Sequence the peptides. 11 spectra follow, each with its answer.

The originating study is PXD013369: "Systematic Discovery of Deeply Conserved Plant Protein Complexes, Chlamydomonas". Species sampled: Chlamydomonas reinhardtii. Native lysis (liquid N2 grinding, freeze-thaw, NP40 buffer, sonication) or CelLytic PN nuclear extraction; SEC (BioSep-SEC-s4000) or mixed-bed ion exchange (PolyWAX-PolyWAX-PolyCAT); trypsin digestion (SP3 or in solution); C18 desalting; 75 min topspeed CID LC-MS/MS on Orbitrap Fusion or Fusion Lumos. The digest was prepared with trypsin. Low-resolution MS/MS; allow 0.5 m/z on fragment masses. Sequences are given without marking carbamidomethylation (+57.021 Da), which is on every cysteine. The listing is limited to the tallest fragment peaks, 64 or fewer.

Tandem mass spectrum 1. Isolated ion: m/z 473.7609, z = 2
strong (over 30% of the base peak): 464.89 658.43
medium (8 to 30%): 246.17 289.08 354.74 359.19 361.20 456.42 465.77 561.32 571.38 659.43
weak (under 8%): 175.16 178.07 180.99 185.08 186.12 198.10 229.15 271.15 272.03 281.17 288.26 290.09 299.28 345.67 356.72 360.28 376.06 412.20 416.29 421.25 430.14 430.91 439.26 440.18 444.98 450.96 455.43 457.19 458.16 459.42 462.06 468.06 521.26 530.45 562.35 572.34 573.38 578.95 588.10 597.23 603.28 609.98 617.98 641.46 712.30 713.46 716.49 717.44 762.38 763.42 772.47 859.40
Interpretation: CQSVLAIR - very strong
Chemical formula: C39H71N13O12S | Precursor error: +0.7 ppm | Intensity explained: 50% | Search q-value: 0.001 | From protein: Uncharacterized protein (CHLRE_02g077850v5, A0A2K3E0A7) | Protein positions: 699-706 | Neutral mass: 945.507 Da
Fragment matches: 464.89: p-H2O++ | 658.43: y6 | 659.43: y6 M+1 | 289.08: b2 | 359.19: y3 or b3-NH3 | 571.38: y5 | 288.26: y2 | 376.06: b3 | 175.16: y1 | 272.03: b2-NH3 | 572.34: y5 M+1

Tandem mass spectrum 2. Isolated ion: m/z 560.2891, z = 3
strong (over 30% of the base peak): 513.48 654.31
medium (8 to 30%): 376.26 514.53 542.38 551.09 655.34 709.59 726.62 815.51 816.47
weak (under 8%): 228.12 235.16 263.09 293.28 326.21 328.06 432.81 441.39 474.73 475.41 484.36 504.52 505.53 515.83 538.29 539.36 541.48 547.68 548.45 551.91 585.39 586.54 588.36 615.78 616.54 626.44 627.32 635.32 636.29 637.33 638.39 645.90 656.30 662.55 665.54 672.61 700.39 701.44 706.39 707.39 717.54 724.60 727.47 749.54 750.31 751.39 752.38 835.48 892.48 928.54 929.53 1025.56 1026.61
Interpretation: INPDDVPLDDPVLEK - strong
Chemical formula: C74H119N17O27 | Precursor error: -0.4 ppm | Intensity explained: 61% | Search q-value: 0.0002 | From protein: Uncharacterized protein (CHLRE_06g308850v5, A0A2K3DRI2) | Protein positions: 83-97 | Neutral mass: 1677.845 Da
Fragment matches: 513.48: y9++ | 654.31: b6 | 726.62: y13++ | 815.51: y7 | 655.34: b6 M+1 | 376.26: b7++ | 816.47: y7 M+1 | 700.39: y6 | 585.39: y5 | 432.81: b8++ | 645.90: b12++ | 751.39: b7 | 1025.56: y9 | 928.54: y8 | 636.29: b6-H2O | 752.38: b7 M+1 | 701.44: y6 M+1 | 228.12: b2 | 929.53: y8 M+1 | 1026.61: y9 M+1 | 586.54: y5 M+1

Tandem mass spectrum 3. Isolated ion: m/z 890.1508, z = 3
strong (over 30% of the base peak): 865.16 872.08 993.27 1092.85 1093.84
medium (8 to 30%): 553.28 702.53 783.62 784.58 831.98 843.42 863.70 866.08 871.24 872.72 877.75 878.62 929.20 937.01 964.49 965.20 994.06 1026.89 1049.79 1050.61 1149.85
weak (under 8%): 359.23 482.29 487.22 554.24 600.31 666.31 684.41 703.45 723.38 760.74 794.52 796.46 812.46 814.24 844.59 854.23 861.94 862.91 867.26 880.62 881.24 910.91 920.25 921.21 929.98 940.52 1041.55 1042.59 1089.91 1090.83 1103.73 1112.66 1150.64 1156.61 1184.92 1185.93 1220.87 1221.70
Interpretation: EVAALSLGAQYPTLAAAPHVIIDGYK - very strong
Chemical formula: C123H194N30O36 | Precursor error: +1.3 ppm | Intensity explained: 43% | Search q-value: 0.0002 | From protein: 60S acidic ribosomal protein P0 (CHLRE_12g520500v5, A8J5Z0) | Protein positions: 229-254 | Neutral mass: 2667.431 Da
Fragment matches: 993.27: y19++ | 1092.85: y21++ | 865.16: y16++ | 1049.79: y20++ | 783.62: y15++ | 1149.85: y22++ | 964.49: y18++ | 929.20: y17++ | 553.28: b6-H2O | 666.31: b7-H2O | 1041.55: y9 | 482.29: y4 | 1220.87: y24++ | 940.52: b10 | 812.46: b9 | 1042.59: y9 M+1 | 794.52: b9-H2O | 1103.73: b11 | 1112.66: y10 | 554.24: b6-H2O M+1

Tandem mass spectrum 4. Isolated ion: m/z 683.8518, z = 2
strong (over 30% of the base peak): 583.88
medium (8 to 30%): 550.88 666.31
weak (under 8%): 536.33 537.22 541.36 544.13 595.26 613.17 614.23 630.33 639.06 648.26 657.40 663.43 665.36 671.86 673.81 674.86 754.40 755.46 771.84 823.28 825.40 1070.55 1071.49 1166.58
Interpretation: SIPEDAPLGPQSR - strong
Chemical formula: C58H95N17O21 | Precursor error: +0.1 ppm | Intensity explained: 70% | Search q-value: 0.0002 | From protein: Uncharacterized protein (CHLRE_03g148300v5, A0A2K3DVI2) | Protein positions: 841-853 | Neutral mass: 1365.689 Da
Fragment matches: 583.88: y11++ | 754.40: y7 | 613.17: b6 | 674.86: p-H2O++ | 595.26: b6-H2O | 755.46: y7 M+1 | 614.23: b6 M+1

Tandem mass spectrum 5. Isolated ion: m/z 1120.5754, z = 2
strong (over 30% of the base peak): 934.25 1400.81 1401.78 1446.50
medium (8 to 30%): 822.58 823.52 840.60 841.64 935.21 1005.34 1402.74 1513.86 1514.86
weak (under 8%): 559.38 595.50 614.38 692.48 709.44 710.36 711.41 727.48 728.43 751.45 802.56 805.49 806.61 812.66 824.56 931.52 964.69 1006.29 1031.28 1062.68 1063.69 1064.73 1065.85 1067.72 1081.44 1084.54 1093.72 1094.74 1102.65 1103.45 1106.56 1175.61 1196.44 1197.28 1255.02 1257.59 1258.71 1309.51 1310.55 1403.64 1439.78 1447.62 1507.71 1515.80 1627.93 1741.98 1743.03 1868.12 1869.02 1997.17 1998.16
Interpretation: NIASLDLLPQLMEGDASVEPK - very strong
Chemical formula: C97H162N24O34S | Precursor error: -1.9 ppm | Intensity explained: 57% | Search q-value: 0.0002 | From protein: MI domain-containing protein (CHLRE_12g529950v5, A0A2K3D4R1) | Protein positions: 561-581 | Neutral mass: 2239.136 Da
Fragment matches: 1400.81: y13 | 1401.78: y13 M+1 | 840.60: b8 | 823.52: b8-NH3 | 1513.86: y14 | 1514.86: y14 M+1 | 822.58: b8-H2O | 841.64: b8 M+1 | 710.36: b7-NH3 | 824.56: b8-NH3 M+1 | 1062.68: y10 | 931.52: y9 | 709.44: b7-H2O | 1743.03: y16 M+1 | 1869.02: b18 M+1 | 802.56: y8 | 1997.17: b19 | 559.38: y5 | 1741.98: y16 | 812.66: a8 | 1868.12: b18 | 1175.61: y11 | 614.38: b6 | 711.41: b7-NH3 M+1

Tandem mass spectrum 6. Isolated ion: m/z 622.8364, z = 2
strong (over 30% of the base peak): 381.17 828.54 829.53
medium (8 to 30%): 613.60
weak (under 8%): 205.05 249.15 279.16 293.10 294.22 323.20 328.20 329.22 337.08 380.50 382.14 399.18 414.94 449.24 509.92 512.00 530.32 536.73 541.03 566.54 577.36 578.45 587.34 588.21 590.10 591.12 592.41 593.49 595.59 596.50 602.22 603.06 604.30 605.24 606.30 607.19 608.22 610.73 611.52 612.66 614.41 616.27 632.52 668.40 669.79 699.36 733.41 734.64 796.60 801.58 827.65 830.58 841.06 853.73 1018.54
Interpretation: LITAIRQPDM(+15.99)A - strong
Chemical formula: C53H93N15O17S | Precursor error: -1.0 ppm | Intensity explained: 24% | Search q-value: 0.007 | From protein: Phosphofructokinase domain-containing protein (CHLRE_06g262900v5, A8HX70) | Protein positions: 519-529 | Neutral mass: 1243.658 Da
Fragment matches: 381.17: b4-H2O | 613.60: p-H2O++ | 414.94: y7-H2O++ | 382.14: b4-H2O M+1 | 578.45: b10++

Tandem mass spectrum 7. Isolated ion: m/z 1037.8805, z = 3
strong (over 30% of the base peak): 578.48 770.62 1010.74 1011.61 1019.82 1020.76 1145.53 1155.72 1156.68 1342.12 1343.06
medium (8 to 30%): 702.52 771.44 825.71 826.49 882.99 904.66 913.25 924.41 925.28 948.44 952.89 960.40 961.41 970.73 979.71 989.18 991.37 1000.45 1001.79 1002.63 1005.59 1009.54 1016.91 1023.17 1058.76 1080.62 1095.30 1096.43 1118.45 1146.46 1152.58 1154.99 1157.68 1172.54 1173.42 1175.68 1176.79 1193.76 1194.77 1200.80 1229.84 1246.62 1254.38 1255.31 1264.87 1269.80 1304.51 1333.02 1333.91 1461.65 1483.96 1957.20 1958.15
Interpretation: LNTTPPVNAATLAFQTTTNPPCVGIASNIK - strong
Chemical formula: C136H223N37O44S | Precursor error: +4.1 ppm | Intensity explained: 38% | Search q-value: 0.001 | Neutral mass: 3110.620 Da
Fragment matches: 1155.72: y11 | 1156.68: y11 M+1 | 1342.12: y26++ | 578.48: y11++ | 770.62: b15++ | 960.40: y18++ | 1193.76: b12 | 1269.80: y12 | 1058.76: y10 | 913.25: b18-H2O++ | 1957.20: b19 | 1194.77: b12 M+1 | 924.41: y17++ | 1264.87: b13 | 702.52: y7 | 1080.62: b11 | 1176.79: b12-NH3 | 1016.91: y19++ | 1958.15: b19 M+1 | 1175.68: b12-H2O

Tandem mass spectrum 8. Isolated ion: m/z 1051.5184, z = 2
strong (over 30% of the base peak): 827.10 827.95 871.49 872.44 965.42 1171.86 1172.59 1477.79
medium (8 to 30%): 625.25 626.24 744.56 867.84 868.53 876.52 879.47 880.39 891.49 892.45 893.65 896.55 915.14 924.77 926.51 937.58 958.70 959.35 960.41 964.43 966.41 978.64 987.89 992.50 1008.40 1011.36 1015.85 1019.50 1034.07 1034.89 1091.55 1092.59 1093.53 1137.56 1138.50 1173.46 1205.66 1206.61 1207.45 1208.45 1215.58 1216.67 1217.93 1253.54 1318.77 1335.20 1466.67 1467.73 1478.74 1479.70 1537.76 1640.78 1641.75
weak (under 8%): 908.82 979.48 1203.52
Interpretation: GPLAEREPDHIFDYPAFK - strong
Chemical formula: C98H140N24O28 | Precursor error: -2.2 ppm | Intensity explained: 17% | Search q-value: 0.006 | From protein: Uncharacterized protein (CHLRE_09g388200v5, A8IZK3) | Protein positions: 204-221 | Neutral mass: 2101.022 Da
Fragment matches: 1477.79: b13 | 965.42: b9 | 625.25: y5 | 966.41: b9 M+1 | 1640.78: b14 | 1137.56: y9 | 1641.75: b14 M+1 | 1215.58: b11 | 626.24: y5 M+1 | 908.82: y15-H2O++

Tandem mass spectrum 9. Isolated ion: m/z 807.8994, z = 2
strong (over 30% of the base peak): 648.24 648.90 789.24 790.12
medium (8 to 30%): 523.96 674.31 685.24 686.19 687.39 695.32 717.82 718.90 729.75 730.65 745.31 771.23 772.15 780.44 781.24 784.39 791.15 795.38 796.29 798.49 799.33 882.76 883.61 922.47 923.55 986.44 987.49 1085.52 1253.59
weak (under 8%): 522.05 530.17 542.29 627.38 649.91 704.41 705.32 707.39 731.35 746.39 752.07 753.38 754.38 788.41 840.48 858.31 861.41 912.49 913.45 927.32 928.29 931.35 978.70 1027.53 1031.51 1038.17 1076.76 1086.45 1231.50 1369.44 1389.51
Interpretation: AMEVVVGALAAHCMR - strong
Chemical formula: C67H115N21O19S3 | Precursor error: +0.1 ppm | Intensity explained: 11% | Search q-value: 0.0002 | From protein: Uncharacterized protein (CHLRE_07g324000v5, A0A2K3DJ82) | Protein positions: 1551-1565 | Neutral mass: 1613.784 Da
Fragment matches: 986.44: y9 | 745.31: y6 | 1085.52: y10 | 987.49: y9 M+1 | 674.31: y5 | 912.49: y8-NH3 | 858.31: y7 | 1086.45: y10 M+1 | 746.39: y6 M+1 | 840.48: y7-H2O | 530.17: b5 | 913.45: y8-NH3 M+1

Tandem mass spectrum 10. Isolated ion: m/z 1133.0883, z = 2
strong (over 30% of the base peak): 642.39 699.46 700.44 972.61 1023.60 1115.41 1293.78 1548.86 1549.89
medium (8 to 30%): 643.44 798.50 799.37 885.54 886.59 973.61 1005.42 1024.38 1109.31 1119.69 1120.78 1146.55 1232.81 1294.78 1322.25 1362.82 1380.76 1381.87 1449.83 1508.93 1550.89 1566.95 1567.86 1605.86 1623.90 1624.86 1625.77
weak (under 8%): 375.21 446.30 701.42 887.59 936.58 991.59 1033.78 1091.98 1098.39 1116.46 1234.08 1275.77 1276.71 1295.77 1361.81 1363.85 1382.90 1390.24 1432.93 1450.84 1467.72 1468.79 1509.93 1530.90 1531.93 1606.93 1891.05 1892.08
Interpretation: DVTEAQLFELFSSVGPVASIR - very strong
Chemical formula: C102H161N25O33 | Precursor error: -3.0 ppm | Intensity explained: 74% | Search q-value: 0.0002 | Neutral mass: 2264.162 Da
Fragment matches: 699.46: y7 | 642.39: y6 | 1548.86: b14-H2O | 972.61: y10 | 1549.89: b14-H2O M+1 | 700.44: y7 M+1 | 1293.78: b11 | 1623.90: b15 | 885.54: y9 | 1380.76: b12 | 1624.86: b15 M+1 | 798.50: y8 | 1294.78: b11 M+1 | 1119.69: y11 | 643.44: y6 M+1 | 1362.82: b12-H2O | 1381.87: b12 M+1 | 973.61: y10 M+1 | 799.37: y8 M+1 | 1566.95: b14 | 1449.83: b13-H2O | 1605.86: b15-H2O | 1508.93: y14 | 1146.55: b10 | 1005.42: a9 | 1120.78: y11 M+1 | 1232.81: y12 | 1567.86: b14 M+1 | 1361.81: y13 | 1467.72: b13 | 1509.93: y14 M+1 | 1891.05: b18 | 1468.79: b13 M+1 | 1892.08: b18 M+1 | 1363.85: b12-H2O M+1 | 446.30: y4 | 1276.71: b11-NH3 | 1275.77: b11-H2O | 375.21: y3

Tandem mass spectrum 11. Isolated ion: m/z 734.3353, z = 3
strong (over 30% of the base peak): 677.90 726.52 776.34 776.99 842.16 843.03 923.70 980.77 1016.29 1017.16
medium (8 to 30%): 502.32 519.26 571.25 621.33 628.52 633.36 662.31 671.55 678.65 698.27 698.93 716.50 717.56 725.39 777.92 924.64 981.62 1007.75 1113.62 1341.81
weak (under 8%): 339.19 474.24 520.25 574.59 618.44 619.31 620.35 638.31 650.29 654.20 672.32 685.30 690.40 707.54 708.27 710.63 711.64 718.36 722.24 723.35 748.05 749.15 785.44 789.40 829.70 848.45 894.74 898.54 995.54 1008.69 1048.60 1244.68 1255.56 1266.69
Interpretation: AVANYMGVCSYSHVGAFPDR - very strong
Chemical formula: C96H141N27O29S2 | Precursor error: +0.5 ppm | Intensity explained: 43% | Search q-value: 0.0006 | From protein: Peptidase M11 gametolysin domain-containing protein (CHLRE_03g170850v5, A0A2K3DX32) | Protein positions: 282-301 | Neutral mass: 2199.984 Da
Fragment matches: 1016.29: y18++ | 842.16: y15++ | 923.70: y16++ | 776.34: y14++ | 980.77: y17++ | 677.90: y18+++ | 698.27: y12++ | 662.31: y6 | 519.26: b5 | 502.32: b5-NH3 | 633.36: b6-NH3 | 748.05: y13++ | 618.44: y11++ | 789.40: b8-NH3 | 339.19: b4-NH3 | 898.54: y8 | 650.29: b6